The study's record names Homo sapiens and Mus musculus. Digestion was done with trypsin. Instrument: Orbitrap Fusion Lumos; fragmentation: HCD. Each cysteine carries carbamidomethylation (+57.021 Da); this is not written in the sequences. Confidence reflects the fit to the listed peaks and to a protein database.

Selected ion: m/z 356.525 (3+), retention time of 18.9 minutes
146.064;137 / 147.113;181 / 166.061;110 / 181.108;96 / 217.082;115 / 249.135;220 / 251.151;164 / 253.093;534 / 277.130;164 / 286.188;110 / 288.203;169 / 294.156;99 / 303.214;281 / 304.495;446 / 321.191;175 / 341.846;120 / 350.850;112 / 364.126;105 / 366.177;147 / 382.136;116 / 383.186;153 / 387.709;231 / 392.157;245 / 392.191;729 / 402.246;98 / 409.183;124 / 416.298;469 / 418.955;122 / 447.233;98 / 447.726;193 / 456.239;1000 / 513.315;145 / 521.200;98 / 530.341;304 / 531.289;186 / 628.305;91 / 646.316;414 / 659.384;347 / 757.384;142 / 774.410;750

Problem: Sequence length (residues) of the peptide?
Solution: Peptide length = 8 residues.

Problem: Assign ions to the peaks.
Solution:
| m/z | ion |
|---|---|
| 147.113 | y1+ |
| 303.214 | y2+ |
| 416.298 | y3+ |
| 530.341 | y4+ |
| 659.384 | y5+ |
| 774.410 | y6+ |
| 387.709 | y6++ |
| 456.239 | y7++ |
| 304.495 | y7+++ |
| 294.156 | b2+ |
| 409.183 | b3+ |
| 286.188 | y2-NH3+ |
| 513.315 | y4-NH3+ |
| 321.191 | y5-H2O++ |
| 757.384 | y6-NH3+ |
| 447.233 | y7-H2O++ |
| 447.726 | y7-NH3++ |
| 350.850 | prec-NH3+++ |
| 253.093 | int(HD) |
| 364.126 | int(HDE-H2O) |
| 382.136 | int(HDE) |

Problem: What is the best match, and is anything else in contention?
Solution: [+43.0058]-IHDENLRK, 85% or another sequence or form, 15%